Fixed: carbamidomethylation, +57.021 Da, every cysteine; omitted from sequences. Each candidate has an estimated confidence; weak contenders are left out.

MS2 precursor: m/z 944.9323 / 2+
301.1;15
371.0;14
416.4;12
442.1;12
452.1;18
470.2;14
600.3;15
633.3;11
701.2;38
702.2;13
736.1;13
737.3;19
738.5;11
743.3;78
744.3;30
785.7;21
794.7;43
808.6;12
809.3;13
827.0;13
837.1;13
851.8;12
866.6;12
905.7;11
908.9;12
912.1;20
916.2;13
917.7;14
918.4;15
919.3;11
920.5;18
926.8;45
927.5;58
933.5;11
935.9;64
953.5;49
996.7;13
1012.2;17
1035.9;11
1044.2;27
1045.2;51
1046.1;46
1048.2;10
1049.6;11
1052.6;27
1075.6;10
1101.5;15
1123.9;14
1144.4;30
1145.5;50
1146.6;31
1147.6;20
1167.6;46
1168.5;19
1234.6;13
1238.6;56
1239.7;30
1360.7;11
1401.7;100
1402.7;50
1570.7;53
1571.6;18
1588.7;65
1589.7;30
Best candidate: EGDSVYADVSEHALDGPK
Confidence: confident
PTMs: none; Chemical formula: C80H121N21O32; Precursor mass error: +0.7 ppm; Bond coverage: 12 of 17; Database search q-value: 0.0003; From protein: Enoyl reductase (ER) domain-containing protein (KP509_05G034600, A0A8T2UMV8); Location: 171-188; Protein's organism: Ceratopteris richardii
Assigned peaks: 1401.7 y13; 1588.7 b15; 935.9 parent-H2O++; 1238.6 y12; 1570.7 b15-H2O; 1402.7 y13 iso1; 953.5 y9; 1167.6 y11; 794.7 y15++; 701.2 y13++; 1589.7 b15 iso1; 1239.7 y12 iso1; 1052.6 y10; 1168.5 y11 iso1; 737.3 y7; 1571.6 b15-H2O iso1; 600.3 y6; 918.4 b9-H2O; 301.1 y3; 470.2 b5-H2O; 809.3 a8; 866.6 y8; 851.8 y16++; 738.5 y7 iso1; 633.3 b6-H2O; 1360.7 b13; 919.3 b9-H2O iso1

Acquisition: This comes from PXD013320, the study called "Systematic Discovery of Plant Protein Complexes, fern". Sample source (organism): Ceratopteris richardii. Conditions of this sample: run type: fraction series; material: frond extract; extract: native extract, size exclusion chromatography. Peptides were generated by digestion with trypsin. Analysis was carried out on Orbitrap Fusion. Low-resolution MS/MS; allow 0.5 m/z on fragment masses.